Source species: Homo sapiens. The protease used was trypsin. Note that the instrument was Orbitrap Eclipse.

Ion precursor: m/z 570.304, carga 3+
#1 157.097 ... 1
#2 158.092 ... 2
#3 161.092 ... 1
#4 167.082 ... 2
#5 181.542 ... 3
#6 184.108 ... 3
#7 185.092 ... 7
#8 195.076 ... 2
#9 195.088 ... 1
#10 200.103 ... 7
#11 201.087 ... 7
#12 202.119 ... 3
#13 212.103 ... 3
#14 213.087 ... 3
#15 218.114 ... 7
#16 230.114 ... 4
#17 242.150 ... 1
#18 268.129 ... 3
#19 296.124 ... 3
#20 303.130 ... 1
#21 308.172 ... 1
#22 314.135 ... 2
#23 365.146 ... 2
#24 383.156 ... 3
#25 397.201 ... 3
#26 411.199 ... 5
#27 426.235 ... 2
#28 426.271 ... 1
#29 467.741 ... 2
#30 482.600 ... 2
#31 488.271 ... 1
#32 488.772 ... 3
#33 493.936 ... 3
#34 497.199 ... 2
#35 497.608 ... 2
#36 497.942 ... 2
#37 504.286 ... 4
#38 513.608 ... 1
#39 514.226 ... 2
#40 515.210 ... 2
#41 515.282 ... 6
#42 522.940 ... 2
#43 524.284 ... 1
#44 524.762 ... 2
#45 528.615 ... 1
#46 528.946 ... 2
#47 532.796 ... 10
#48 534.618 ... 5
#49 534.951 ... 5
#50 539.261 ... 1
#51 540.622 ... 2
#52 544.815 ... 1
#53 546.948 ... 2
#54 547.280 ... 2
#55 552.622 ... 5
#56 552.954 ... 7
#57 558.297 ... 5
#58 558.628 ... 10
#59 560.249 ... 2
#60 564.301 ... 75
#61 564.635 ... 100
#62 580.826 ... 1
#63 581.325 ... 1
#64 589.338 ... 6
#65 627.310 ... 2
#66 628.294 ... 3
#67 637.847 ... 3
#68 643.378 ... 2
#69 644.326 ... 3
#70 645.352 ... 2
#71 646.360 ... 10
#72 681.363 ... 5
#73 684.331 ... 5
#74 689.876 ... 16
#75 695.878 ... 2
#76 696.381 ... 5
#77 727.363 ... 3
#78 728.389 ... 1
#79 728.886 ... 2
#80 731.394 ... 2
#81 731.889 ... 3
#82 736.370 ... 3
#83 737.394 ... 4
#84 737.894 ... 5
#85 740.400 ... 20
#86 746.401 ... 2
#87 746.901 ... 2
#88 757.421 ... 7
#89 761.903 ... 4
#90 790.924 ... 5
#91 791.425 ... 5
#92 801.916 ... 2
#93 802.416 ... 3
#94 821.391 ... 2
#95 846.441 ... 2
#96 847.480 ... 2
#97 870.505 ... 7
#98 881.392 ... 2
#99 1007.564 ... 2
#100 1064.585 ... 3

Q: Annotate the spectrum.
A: parent-H2O^3 iso1 at 564.635 | parent-H2O^3 at 564.301 | y(14)^2 at 740.400 | y(13)^2 at 689.876 | y(12)^2 at 646.360 | y(10)^2 at 532.796 | y(7) at 757.421 | y(2)-H2O at 200.103 | internal-PS at 185.092 | y(8) at 870.505 | y(2)-NH3 at 201.087 | y(2) at 218.114 | y(5) at 515.282 | y(11)^2 at 589.338 | y(15)^2 iso1 at 791.425 | b(8)-H2O^2 at 411.199 | b(14)-NH3^2 at 737.894 | b(7)-H2O at 684.331 | y(15)^2 at 790.924 | y(13)-NH3^2 at 681.363 | b(2) at 230.114 | b(14)-H2O^2 at 737.394 | y(9)^2 at 504.286 | b(6)-NH3 at 628.294 | b(2)-NH3 at 213.087 | y(14)^3 at 493.936 | y(12)-NH3^2 at 637.847 | b(15)-NH3^2 iso1 at 802.416 | b(2)-H2O at 212.103 | a(2) at 202.119 | y(10) at 1064.585 | y(14)-NH3^2 at 731.889 | b(10)-H2O^2 at 524.762 | b(5)-H2O at 514.226 | y(6) at 643.378 | b(3)-NH3 at 314.135 | b(9)-H2O^2 at 467.741 | b(8)-H2O at 821.391 | b(14)^2 iso1 at 746.901 | y(14)-H2O^2 at 731.394 | b(15)-NH3^2 at 801.916 | b(6)-H2O at 627.310 | b(5)-NH3 at 515.210 | y(9) at 1007.564 | internal-PS-H2O at 167.082 | b(14)^2 at 746.401 | internal-PSIQ at 426.235 | internal-PS-CO at 157.097 | internal-TSN at 303.130 | y(11)-NH3^2 iso1 at 581.325 | internal-GH at 195.088 | y(10)-NH3^2 at 524.284 | internal-KPSI at 426.271 | internal-IQ at 242.150 | internal-LGH at 308.172 | y(11)-NH3^2 at 580.826

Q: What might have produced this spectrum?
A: QTTSNLGHLNKPSIQA (prob. 0.99)